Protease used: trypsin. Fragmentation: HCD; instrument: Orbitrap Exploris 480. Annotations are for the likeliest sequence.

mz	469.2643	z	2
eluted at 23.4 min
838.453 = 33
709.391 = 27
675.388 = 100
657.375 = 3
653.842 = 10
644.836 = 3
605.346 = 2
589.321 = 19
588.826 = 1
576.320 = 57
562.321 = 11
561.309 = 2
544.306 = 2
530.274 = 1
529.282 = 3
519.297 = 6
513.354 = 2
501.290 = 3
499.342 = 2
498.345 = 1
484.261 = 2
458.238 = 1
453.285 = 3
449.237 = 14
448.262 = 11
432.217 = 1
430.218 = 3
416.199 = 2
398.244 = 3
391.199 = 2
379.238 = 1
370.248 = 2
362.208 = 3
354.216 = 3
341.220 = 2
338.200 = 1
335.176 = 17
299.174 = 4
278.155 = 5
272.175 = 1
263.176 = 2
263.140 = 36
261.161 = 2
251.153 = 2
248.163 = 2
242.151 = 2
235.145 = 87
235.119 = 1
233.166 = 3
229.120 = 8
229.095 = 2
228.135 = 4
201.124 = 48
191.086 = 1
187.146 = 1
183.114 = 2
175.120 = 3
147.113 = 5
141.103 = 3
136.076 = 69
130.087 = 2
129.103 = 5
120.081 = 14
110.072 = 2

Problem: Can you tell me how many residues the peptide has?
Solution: 9 residues in total.

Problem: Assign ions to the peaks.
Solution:
y1-H2O 129.103
y1-NH3 130.087
Imm-Y 136.076
y1 147.113
VGA internal 228.135
a2 235.145
GAL internal 242.151
b2 263.140
y2 278.155
GALG internal 299.174
y3 335.176
y7++ 338.200
VGAL internal 341.220
b3 362.208
YVGA internal 391.199
y4 448.262
y5 519.297
y6 576.320
y7 675.388
y8 838.453

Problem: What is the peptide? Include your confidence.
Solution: {"VYVGALGMK": "99%"}

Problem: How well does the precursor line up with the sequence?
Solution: Theoretical m/z 469.2624; mass error +4.0 ppm.

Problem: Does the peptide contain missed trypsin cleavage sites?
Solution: No.